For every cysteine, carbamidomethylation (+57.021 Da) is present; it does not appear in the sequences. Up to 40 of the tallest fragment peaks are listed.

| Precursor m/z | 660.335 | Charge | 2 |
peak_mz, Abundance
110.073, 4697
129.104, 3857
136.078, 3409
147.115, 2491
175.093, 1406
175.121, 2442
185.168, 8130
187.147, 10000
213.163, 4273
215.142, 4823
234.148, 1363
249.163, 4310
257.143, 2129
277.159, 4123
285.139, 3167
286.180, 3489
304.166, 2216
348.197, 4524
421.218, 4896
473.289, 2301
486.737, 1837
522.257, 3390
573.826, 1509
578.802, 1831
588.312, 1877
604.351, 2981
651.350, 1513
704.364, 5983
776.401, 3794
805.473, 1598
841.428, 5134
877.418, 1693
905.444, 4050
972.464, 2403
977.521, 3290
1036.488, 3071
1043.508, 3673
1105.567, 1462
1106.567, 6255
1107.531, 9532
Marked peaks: 175.121 (y1 +R), 304.166 (y2 +E), 704.364 (y6), 841.428 (y7 +H), 421.218 (y7²⁺), 972.464 (y8 +M), 486.737 (y8²⁺), 1043.508 (y9 +A), 522.257 (y9²⁺), 578.802 (y10²⁺ +L), 277.159 (b2 +YL), 348.197 (b3 +A), 249.163 (a2), 110.073 (imm. H), 136.078 (imm. Y)
Plausible peptides:
* YLAMHGLTEER (99%)
Modifications: none
Chemical formula: C57H90N16O18S
Share of listed intensity explained: 38%
Bonds covered: 7 of 10
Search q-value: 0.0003
From protein: Aspartate carbamoyltransferase (pyrB, A0A2R8A043)
Position in protein: 240-250
Observed mass: 1318.655 Da
Stretches of unproven order: G6-E9
Likely co-fragmented peptide: TIAMESTDGLQR, 2+, precursor 661.33. Ions: 215.142 (b2), 286.180 (b3), 473.289 (y4), 776.401 (y7), 905.444 (y8), 1036.488 (y9), 1107.531 (y10)

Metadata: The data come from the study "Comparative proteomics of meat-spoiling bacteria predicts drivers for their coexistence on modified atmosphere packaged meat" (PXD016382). Recorded for this sample: material: bacterial cells; medium: meat simulation medium; time: exponential growth phase. Digestion was done with trypsin. Spectra were acquired by HCD fragmentation; the instrument was Q Exactive HF-X.